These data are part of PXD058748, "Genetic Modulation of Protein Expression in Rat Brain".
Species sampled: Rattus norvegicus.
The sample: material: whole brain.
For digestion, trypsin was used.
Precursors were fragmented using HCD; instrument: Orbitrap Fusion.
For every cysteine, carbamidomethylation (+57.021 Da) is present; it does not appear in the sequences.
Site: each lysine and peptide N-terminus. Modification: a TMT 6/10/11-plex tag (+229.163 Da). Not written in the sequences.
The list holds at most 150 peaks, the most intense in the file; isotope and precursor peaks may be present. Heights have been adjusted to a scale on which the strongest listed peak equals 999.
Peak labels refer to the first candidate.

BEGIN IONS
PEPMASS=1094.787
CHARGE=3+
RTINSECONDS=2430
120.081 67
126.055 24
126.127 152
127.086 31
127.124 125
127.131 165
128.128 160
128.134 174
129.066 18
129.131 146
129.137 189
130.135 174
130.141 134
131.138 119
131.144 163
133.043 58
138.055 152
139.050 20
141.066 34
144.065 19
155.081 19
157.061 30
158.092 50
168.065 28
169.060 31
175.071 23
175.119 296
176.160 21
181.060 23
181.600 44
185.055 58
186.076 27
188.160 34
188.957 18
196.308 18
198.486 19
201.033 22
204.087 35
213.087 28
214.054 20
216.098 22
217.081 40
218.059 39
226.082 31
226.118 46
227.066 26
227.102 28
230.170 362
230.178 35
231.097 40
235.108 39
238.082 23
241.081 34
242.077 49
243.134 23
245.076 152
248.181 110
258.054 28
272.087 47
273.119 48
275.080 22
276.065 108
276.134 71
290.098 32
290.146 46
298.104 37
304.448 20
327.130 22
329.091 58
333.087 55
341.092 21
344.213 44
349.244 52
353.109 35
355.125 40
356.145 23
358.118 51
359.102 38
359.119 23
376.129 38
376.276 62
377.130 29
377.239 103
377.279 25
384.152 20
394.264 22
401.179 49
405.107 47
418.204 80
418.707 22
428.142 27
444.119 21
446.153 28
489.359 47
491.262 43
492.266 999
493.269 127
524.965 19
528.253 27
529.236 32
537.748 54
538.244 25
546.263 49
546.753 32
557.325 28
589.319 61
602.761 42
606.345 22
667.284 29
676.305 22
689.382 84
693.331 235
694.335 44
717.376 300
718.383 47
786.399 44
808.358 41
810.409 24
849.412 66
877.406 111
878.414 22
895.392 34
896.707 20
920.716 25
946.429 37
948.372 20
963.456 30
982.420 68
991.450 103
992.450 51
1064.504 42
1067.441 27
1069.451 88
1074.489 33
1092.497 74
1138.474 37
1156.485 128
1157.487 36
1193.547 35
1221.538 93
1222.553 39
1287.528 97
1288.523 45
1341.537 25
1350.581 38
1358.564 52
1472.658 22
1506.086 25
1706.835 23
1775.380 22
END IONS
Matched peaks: 120.081 is immonium F | 126.127 is reporter ion | 127.124 is reporter ion | 127.131 is reporter ion | 128.128 is reporter ion | 128.134 is reporter ion | 129.131 is reporter ion | 129.137 is reporter ion | 130.135 is reporter ion | 130.141 is reporter ion | 131.138 is reporter ion | 131.144 is reporter ion | 133.043 is immonium C(cam) | 157.061 is int(SS-H2O) | 158.092 is y1-NH3 | 175.071 is int(SS) | 175.119 is y1 | 213.087 is int(DP) | 216.098 is int(NT) | 217.081 is int(DE-CO) | 218.059 is int(GC) | 226.118 is int(PQ) | 227.066 is int(DE-H2O) | 230.170 is intact tag | 231.097 is int(TE) | 243.134 is int(EL) | 245.076 is int(DE) | 272.087 is int(SSD-H2O) | 273.119 is y2-NH3 | 275.080 is int(CN) | 276.065 is int(CD) | 276.134 is int(FQ) | 290.098 is int(SSD) | 290.146 is y2 | 333.087 is int(GCD) | 349.244 is a1 | 358.118 is int(CNT-H2O) | 359.119 is int(CNT-H2O) 13C | 376.129 is int(CNT) | 377.130 is int(SSSD) | 377.239 is b1 | 401.179 is y3-NH3 | 405.107 is int(CDE) | 418.204 is y3 | 492.266 is b2 | 493.269 is b2 13C | 528.253 is y4-H2O | 529.236 is y4-NH3 | 546.263 is y4 | 589.319 is b3 | 676.305 is y5-NH3 | 689.382 is a4 | 693.331 is y5 | 694.335 is y5 13C | 717.376 is b4 | 718.383 is b4 13C | 808.358 is y6 | 849.412 is a5 | 877.406 is b5 | 878.414 is b5 13C | 895.392 is y7 | 963.456 is a6 | 982.420 is y8 | 991.450 is b6 | 992.450 is b6 13C | 1064.504 is a7 | 1069.451 is y9 | 1074.489 is b7-H2O | 1092.497 is b7 | 1138.474 is y10-H2O | 1156.485 is y10 | 1157.487 is y10 13C | 1193.547 is a8 | 1221.538 is b8 | 1287.528 is y11 | 1288.523 is y11 13C | 1341.537 is y12-NH3 | 1350.581 is b9 | 1358.564 is y12
Candidate sequences:
  FDPQCNTEEGCDELAMSSSSDFQQDR (very strong)
Mods: only the fixed ones
Molecular formula: C129[13C]4H201N36[15N]O54S3
Calculated mass: 3281.3386 Da
Matched intensity: 76%
Bond coverage: 21 of 25
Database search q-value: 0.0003
Protein's organism: Rattus norvegicus
Residues whose order the peaks leave open: G10-L14